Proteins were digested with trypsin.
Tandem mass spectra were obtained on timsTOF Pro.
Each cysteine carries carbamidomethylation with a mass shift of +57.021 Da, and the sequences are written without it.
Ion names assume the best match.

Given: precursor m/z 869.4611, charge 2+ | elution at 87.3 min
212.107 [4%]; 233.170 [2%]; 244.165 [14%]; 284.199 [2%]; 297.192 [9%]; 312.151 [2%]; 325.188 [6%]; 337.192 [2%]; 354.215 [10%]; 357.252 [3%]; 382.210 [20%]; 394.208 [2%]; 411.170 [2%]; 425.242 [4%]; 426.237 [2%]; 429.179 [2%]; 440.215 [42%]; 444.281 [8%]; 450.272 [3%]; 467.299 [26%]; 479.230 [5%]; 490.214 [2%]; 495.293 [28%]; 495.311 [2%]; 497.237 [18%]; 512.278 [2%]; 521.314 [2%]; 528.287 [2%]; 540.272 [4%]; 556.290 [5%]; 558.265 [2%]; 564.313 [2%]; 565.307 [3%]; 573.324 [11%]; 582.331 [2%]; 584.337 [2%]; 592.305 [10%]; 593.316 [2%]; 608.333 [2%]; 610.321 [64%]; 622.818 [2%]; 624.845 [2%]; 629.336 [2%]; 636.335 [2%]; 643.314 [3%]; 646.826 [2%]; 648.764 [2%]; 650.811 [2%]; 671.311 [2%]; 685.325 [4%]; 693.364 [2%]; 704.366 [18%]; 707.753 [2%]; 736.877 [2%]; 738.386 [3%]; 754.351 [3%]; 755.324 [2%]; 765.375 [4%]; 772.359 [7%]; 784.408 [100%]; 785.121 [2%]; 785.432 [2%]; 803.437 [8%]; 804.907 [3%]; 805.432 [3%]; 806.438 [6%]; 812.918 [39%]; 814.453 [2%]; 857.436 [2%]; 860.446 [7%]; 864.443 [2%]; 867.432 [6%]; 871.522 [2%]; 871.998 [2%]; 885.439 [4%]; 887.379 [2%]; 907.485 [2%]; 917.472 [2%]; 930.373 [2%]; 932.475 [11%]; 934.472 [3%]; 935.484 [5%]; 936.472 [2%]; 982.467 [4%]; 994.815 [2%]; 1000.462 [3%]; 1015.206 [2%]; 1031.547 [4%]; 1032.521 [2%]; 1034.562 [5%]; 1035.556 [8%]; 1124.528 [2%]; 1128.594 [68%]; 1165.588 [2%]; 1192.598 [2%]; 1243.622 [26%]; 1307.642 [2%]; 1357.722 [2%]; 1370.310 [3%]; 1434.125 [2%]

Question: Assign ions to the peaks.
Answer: y2+ = 244.17, y3+ = 357.25, y4+ = 444.28, y5+ = 573.32, y6+ = 704.37, y7+ = 803.44, y8+ = 932.48, y9+ = 1031.55, y10+ = 1128.59, y11+ = 1243.62, y15++ = 784.41, y16++ = 812.92, b4+ = 325.19, b5+ = 382.21, b6+ = 495.29, b7+ = 610.32, b9+ = 806.44, b10+ = 935.48, b11+ = 1034.56, b12+ = 1165.59, y5-NH3+ = 556.29, y7-H2O+ = 785.43, b7-H2O+ = 592.31, b10-H2O+ = 917.47, a4+ = 297.19, a5+ = 354.22, a6+ = 467.30, a10+ = 907.49, p-H2O++ = 860.45, int. LDPV = 425.24, int. PGGLD = 440.22, int. PVEVME = 685.33

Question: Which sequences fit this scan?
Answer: LGPGGLDPVEVMESLPK (0.99)

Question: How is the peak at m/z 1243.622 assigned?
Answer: That peak, m/z 1243.622, is y11+: the last 11 residues (DPVEVMESLPK), charge 1+.

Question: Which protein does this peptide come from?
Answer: Hsp90 chaperone protein kinase-targeting subunit (XAT740_LOCUS49903, A0A816C595, Adineta ricciae), residues 524 to 540 (not unique: other genes encoding it, 2).

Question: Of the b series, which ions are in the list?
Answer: b4, b5, b6, b7, b9, b10, b11 and b12.

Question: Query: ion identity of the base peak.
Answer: The annotation at m/z 784.408 is y15++, which stands for the last 15 residues (PGGLDPVEVMESLPK), charge 2+.